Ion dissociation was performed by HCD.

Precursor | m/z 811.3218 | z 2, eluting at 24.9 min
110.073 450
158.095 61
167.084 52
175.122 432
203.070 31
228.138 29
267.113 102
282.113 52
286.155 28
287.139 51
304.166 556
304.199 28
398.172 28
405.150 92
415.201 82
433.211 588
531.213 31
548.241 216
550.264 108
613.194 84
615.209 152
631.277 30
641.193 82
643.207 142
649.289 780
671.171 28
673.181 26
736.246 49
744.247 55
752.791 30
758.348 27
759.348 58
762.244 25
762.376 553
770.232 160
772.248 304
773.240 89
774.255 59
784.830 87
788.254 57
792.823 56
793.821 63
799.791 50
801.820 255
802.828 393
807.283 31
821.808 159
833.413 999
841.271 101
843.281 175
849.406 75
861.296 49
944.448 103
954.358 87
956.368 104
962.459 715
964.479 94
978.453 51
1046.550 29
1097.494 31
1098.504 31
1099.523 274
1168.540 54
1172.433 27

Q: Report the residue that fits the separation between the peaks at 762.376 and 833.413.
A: A difference of 71.037 is observed; it matches alanine (A), residue mass 71.037.

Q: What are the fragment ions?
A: 110.073: imm(H), 158.095: y1-NH3, 175.122: y1, 203.070: int DS, 267.113: int HE, 286.155: y2-H2O, 287.139: y2-NH3, 304.166: y2, 415.201: y3-H2O, 433.211: y3, 531.213: y4-NH3, 548.241: y4, 550.264: y9^2, 631.277: y5-H2O, 649.289: y5, 762.376: y6, 833.413: y7, 944.448: y8-H2O, 962.459: y8, 1099.523: y9

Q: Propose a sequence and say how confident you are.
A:
  C(+57.02)DSC(+57.02)HEAITDEER (99%)

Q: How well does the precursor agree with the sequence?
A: A theoretical m/z of 811.3145 puts the error at +9.0 ppm.

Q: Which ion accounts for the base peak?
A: Ion: y7. m/z: 833.413. Corresponds to the last 7 residues (AITDEER), charge 1+.

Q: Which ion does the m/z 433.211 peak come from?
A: The ion at m/z 433.211 is y3, corresponding to the last 3 residues (EER), charge 1+.

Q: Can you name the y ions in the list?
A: y1, y2, y3, y4, y5, y6, y7, y8 and y9.